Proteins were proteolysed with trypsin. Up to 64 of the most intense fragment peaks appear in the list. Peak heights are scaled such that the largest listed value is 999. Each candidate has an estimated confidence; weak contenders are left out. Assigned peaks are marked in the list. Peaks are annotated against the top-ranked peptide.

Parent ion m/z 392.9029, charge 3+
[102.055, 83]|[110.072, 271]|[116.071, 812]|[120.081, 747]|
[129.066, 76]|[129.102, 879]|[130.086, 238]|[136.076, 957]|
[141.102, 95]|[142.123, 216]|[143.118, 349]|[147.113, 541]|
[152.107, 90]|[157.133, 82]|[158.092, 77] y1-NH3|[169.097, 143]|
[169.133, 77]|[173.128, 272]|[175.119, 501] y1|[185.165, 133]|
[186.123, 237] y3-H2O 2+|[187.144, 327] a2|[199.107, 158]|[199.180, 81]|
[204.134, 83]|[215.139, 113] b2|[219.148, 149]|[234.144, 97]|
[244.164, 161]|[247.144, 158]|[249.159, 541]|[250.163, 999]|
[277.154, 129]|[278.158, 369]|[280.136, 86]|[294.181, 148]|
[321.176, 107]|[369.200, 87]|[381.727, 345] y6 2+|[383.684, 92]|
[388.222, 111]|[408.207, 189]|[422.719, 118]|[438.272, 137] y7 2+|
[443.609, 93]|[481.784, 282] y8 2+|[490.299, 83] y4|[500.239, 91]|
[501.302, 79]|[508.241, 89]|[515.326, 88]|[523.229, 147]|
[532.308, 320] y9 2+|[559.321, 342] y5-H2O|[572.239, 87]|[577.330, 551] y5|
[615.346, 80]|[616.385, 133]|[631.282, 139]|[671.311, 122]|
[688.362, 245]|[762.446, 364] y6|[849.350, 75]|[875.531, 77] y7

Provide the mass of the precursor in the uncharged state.
The calculation (m/z − 1.00728) × 3 returns 1175.687 Da.

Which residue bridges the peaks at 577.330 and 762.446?
For a gap of 185.116, the match is lysine (K) with carbamidomethylation, with residue mass 185.116.

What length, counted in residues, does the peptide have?
Its length is 10 residues.

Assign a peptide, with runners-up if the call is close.
1. LTSIK[+57.0215]STTLR | 0.90

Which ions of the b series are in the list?
b2.

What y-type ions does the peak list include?
y1, y4, y5, y6, y7, y8 and y9.